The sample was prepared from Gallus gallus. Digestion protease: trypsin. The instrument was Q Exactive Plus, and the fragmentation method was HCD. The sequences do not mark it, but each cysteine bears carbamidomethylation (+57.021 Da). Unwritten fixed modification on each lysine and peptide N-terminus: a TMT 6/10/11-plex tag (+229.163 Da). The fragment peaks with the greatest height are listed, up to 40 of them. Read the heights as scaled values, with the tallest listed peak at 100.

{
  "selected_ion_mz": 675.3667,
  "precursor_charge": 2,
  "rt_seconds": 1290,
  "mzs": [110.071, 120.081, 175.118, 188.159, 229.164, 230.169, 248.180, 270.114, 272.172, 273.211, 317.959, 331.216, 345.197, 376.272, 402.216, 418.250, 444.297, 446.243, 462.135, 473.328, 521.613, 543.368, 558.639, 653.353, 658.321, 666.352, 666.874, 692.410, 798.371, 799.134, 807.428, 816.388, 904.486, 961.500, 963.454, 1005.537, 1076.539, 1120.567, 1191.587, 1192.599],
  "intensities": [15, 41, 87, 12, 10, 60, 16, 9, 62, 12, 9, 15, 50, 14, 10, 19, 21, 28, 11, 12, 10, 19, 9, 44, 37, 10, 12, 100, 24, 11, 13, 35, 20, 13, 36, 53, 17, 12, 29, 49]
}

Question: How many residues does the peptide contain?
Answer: 10 residues long.

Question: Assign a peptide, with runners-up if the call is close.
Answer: {"DTPDGTFLVR": "firm, 99%"}

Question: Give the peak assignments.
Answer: 120.081 imm(F), 175.118 y1, 230.169 whole tag, 345.197 b1, 418.250 a2, 446.243 b2, 658.321 b4, 666.352 p-H2O 2+, 692.410 y6, 798.371 b6-H2O, 807.428 y7, 816.388 b6, 904.486 y8, 963.454 b7, 1005.537 y9, 1076.539 b8